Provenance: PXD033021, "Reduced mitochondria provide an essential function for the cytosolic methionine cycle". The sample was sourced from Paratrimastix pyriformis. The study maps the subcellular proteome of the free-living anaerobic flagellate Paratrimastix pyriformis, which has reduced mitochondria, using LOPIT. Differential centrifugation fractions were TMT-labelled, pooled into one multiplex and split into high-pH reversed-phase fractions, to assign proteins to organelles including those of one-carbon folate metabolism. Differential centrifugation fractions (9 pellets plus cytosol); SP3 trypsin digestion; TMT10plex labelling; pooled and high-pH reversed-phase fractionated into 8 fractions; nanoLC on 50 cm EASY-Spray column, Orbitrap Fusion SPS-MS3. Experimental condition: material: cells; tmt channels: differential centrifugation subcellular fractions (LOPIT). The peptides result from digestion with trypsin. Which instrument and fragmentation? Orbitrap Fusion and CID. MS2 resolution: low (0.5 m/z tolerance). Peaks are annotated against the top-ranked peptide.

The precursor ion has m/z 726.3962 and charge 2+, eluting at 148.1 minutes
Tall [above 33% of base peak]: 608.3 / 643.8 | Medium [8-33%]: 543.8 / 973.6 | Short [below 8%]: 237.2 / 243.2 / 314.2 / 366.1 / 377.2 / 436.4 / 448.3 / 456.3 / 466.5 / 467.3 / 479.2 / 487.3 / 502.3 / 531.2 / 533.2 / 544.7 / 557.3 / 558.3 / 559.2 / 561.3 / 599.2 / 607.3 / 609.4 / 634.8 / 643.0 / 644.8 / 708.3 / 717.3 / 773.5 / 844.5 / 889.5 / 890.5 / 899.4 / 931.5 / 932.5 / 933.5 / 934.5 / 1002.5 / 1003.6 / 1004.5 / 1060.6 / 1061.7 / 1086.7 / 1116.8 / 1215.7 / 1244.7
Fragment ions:
366.1: y3
608.3: y5
773.5: b5
844.5: b6
973.6: b7
1086.7: b8
543.8: b8(2+)
1215.7: b9
717.3: parent-H2O(2+)
609.4: y5 iso1
Assignment: (+229.16)-LITSEAELEAF (confident, 99%)
Molecular formula: C63[13C]4H107N12[15N]O22
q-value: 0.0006
Taxon: Paratrimastix pyriformis
Observed mass: 1450.778 Da
Peptide ends: one end was not made by the enzyme
Order taken from the database: L1-E5, A10-F11